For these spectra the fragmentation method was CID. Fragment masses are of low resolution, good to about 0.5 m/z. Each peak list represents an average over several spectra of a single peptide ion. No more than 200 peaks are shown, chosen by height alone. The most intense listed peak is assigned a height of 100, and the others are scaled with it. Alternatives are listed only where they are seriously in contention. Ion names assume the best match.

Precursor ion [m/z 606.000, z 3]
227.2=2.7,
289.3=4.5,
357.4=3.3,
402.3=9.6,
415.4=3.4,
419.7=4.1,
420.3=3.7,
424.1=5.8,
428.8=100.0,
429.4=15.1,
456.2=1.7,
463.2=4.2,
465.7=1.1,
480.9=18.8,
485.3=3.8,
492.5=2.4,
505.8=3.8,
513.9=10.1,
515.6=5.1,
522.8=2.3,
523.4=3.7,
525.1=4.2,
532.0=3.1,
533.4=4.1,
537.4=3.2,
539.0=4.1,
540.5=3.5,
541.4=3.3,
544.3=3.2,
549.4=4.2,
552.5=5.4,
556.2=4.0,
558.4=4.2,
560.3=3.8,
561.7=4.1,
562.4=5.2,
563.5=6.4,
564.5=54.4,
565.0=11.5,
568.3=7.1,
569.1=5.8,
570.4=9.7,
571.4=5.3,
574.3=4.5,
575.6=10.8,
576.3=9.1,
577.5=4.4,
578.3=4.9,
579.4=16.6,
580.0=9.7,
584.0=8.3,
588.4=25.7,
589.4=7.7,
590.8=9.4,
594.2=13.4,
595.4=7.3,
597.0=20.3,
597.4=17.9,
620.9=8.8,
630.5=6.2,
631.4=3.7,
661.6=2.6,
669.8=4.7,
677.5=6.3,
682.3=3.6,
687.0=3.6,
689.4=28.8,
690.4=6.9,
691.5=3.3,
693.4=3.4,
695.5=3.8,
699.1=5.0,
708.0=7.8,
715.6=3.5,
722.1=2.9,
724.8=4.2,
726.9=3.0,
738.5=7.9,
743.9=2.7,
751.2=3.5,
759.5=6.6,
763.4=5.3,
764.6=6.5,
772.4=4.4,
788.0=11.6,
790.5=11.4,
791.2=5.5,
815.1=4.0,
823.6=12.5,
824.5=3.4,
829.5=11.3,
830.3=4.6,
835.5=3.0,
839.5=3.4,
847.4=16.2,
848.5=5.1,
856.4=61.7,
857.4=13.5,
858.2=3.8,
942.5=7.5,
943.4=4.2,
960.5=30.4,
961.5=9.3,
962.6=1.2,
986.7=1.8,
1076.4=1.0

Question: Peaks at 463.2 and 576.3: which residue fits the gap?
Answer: The two peaks differ by 113.1; this matches leucine or isoleucine (L/I), residue mass 113.1.

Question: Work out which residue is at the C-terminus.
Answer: R (arginine).

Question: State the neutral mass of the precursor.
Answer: A neutral mass of 1814.978 Da follows from (m/z − 1.00728) × 3.

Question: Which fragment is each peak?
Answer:
402.3: y3
856.4: y7
428.8: y7++
485.3: y8++
513.9: y9++
564.5: y10++
620.9: y11++
823.6: y14++
463.2: b4
576.3: b5
689.4: b6
790.5: b7
847.4: b8
960.5: b9
480.9: b9++
594.2: b11++
772.4: b7-H2O
690.4: b6 M+1
848.5: b8 M+1
857.4: y7 M+1
961.5: b9 M+1

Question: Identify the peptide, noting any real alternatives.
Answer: AVEYLLTGIPEDILNR
Certainty: 99%